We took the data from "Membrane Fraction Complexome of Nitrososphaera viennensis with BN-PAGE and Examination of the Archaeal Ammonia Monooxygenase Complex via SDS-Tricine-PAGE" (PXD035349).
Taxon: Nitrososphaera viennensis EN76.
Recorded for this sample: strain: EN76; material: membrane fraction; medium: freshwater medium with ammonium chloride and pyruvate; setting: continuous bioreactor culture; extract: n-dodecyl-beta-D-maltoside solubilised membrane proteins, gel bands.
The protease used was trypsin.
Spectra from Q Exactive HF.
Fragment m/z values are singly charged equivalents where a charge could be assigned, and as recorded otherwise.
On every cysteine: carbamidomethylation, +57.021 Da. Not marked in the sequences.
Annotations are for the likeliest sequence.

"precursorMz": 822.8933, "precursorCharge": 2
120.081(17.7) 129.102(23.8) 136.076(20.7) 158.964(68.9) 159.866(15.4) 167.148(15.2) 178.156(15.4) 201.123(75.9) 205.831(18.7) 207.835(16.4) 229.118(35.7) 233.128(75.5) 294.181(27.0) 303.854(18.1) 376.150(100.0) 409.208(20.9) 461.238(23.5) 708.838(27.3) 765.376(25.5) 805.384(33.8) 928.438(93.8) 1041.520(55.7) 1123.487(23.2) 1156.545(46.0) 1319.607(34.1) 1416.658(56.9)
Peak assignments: internal PYD = 376.15, y7 = 928.44, a2 = 201.12, y11 = 1416.66, y8 = 1041.52, y9 = 1156.55, b2 = 229.12, y10 = 1319.61, y11 2+ = 708.84, y2 = 294.18, y6 = 765.38, y1-H2O = 129.10, b9 = 1123.49, y3 = 409.21, imm. Y = 136.08, imm. F = 120.08
Sequences that fit:
1. VEPYDIYNEIDFK - 99%
Modifications: none
Formula: C77H109N15O25
Precursor mass error: +0.1 ppm
Share of listed intensity explained: 69%
Bond coverage: 9 of 12
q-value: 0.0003
Source protein: NADH-quinone oxidoreductase subunit D (nuoD, A0A060HPD0)
Residues: 252-264
Organism: Nitrososphaera viennensis